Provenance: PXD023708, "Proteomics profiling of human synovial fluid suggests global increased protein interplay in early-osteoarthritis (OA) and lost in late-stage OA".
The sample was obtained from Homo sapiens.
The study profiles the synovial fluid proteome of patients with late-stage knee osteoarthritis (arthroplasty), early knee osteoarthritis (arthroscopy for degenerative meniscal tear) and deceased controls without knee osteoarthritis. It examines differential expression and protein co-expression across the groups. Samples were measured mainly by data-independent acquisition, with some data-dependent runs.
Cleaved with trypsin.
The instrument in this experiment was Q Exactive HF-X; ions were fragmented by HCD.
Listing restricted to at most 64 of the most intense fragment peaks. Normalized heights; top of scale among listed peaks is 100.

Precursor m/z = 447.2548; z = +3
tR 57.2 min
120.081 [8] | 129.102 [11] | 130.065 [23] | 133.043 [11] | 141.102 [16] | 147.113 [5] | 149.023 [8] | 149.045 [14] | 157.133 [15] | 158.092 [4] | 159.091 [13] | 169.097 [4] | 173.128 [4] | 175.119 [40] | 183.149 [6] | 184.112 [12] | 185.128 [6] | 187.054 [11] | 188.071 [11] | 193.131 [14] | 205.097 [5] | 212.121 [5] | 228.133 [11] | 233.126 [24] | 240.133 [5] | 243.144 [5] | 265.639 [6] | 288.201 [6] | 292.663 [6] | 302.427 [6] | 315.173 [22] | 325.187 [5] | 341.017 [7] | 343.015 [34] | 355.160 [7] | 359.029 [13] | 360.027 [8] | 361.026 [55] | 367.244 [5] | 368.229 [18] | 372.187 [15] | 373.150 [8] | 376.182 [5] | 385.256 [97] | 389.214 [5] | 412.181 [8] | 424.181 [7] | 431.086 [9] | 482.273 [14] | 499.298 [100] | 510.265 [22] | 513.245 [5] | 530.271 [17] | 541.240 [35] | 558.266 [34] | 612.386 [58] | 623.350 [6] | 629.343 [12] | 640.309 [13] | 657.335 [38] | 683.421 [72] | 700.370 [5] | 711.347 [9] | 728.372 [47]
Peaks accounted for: 157.133 internal-AL-CO, 158.092 y1-NH3, 159.091 immonium W, 175.119 y1, 185.128 internal-AL, 193.131 y3(2+), 228.133 internal-LN, 243.144 b2, 288.201 y2, 325.187 internal-LNP, 355.160 b3-NH3, 367.244 y3-H2O, 368.229 y3-NH3, 372.187 b3, 373.150 internal-GEW, 385.256 y3, 482.273 y4-NH3, 499.298 y4, 530.271 a4, 541.240 b4-NH3, 558.266 b4, 612.386 y5, 629.343 a5, 640.309 b5-NH3, 657.335 b5, 683.421 y6, 711.347 b6-NH3, 728.372 b6
Sequence: [Carbamidomethyl]-KGEWVALNPLR [very low, 35%] / K[Carbamidomethyl]GEWVALNPLR [very low, 35%] / other [very low, 30%]
The peaks do not settle the modification site.
Observed mass: 1338.743 Da